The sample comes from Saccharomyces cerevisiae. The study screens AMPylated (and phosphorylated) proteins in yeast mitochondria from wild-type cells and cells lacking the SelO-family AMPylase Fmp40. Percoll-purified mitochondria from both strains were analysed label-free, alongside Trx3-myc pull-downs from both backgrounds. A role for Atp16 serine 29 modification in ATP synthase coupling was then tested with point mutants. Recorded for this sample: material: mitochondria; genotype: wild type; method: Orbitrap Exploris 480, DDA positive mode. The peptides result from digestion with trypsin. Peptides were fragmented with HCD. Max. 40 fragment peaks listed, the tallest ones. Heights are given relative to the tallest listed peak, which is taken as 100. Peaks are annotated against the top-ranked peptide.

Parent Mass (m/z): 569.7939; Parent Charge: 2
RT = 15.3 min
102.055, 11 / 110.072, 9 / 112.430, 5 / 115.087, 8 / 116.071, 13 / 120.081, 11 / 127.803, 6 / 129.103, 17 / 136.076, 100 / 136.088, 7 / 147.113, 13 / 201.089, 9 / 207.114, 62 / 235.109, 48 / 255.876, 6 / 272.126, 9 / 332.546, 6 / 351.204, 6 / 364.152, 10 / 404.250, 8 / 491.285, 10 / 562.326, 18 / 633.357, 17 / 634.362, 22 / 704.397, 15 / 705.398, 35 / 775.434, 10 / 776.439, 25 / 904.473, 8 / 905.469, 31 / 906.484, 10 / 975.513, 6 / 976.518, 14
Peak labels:
102.06	immonium E
129.10	y(1)-H2O
136.08	immonium Y
147.11	y(1)
201.09	int AE
207.11	a(2)
235.11	b(2)
272.13	int AEA
364.15	b(3)
404.25	y(4)
491.29	y(5)
562.33	y(6)
633.36	y(7)
704.40	y(8)
775.43	y(9)
904.47	y(10)
975.51	y(11)
Best hit: YAEAAAASSGLK
Confidence: 99%
Modifications: none | Monoisotopic mass: 1137.5666 Da | Matched intensity: 64% | From protein: ATP synthase subunit delta, mitochondrial (ATP16, Q12165) | Measured neutral mass: 1137.573 Da | Residues whose order the peaks leave open: S9-L11